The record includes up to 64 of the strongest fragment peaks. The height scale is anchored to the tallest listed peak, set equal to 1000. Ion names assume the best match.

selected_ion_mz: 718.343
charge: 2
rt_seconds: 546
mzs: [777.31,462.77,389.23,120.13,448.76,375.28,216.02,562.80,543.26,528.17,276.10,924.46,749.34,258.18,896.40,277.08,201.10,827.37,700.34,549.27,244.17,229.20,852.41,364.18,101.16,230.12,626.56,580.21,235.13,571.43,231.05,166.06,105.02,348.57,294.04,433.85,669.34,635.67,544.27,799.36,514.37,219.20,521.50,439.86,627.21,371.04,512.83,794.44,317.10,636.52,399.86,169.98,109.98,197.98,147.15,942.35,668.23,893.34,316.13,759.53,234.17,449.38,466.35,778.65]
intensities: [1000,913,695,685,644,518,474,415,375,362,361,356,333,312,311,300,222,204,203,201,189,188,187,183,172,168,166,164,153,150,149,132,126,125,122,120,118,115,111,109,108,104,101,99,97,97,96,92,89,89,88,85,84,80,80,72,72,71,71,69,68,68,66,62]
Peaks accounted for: y1 (166.06); y2 (294.04); y7 (893.34); b2 (229.20); b3 (316.13); b5 (543.26); b7 (777.31); b7 2+ (389.23); b8 (924.46); b8 2+ (462.77); b9 2+ (528.17); y2-H2O (276.10); y3-NH3 (364.18); b7-H2O (759.53); a2 (201.10); imm(H) (109.98); imm(F) (120.13); b5 iso1 (544.27)
Best hit: LDSARPHFMSQF - 0.99
Modifications: none | Chemical formula: C64H94N18O18S | Monoisotopic mass: 1434.6714 Da | Explained intensity: 43% | Backbone bonds with an ion: 8 of 11 | Observed mass: 1434.671 Da

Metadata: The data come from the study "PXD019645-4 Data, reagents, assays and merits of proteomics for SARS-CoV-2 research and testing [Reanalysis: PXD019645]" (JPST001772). Spectral libraries for DIA and PRM assays of viral proteins were also generated. enzyme=trypsin. The instrument in this experiment was Orbitrap Fusion Lumos. Expect fragment mass errors of up to 0.5 m/z.